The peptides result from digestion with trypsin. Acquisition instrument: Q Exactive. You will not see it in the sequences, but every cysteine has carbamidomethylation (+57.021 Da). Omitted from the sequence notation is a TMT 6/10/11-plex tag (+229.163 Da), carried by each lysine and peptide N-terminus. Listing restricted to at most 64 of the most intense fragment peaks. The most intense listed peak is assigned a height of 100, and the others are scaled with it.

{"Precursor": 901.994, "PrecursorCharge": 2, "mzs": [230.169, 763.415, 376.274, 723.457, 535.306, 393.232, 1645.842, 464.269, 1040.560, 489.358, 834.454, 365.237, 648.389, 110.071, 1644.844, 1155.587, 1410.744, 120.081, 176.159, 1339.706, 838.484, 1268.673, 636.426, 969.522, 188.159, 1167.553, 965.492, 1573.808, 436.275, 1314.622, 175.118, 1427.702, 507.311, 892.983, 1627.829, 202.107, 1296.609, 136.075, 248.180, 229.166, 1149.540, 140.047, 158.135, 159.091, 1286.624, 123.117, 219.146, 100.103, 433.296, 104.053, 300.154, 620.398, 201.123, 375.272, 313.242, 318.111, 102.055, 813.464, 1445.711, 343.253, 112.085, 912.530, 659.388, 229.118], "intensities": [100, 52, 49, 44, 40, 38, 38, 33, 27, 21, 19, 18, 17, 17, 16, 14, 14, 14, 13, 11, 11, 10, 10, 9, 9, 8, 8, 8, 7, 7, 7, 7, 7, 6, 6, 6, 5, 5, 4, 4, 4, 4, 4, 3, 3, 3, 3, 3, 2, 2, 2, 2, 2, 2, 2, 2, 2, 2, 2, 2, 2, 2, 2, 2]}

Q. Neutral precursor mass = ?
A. 1801.973 Da, obtained as 2 × (m/z − 1.00728).

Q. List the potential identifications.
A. {"YAALDAMDSFLK": "99%"}

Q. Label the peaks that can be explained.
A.
104.053	imm M
120.081	imm F
136.075	imm Y
201.123	internal LD-CO
229.118	internal LD
230.169	intact tag
300.154	internal ALD
318.111	internal DAM
365.237	a1
376.274	y1
393.232	b1
436.275	a2
464.269	b2
489.358	y2
507.311	a3
535.306	b3
620.398	a4
636.426	y3
648.389	b4
723.457	y4
763.415	b5
834.454	b6
838.484	y5
892.983	precursor-H2O^2
965.492	b7
969.522	y6
1040.560	y7
1149.540	b9-H2O
1155.587	y8
1167.553	b9
1268.673	y9
1286.624	a10
1296.609	b10-H2O
1314.622	b10
1339.706	y10
1410.744	y11
1427.702	b11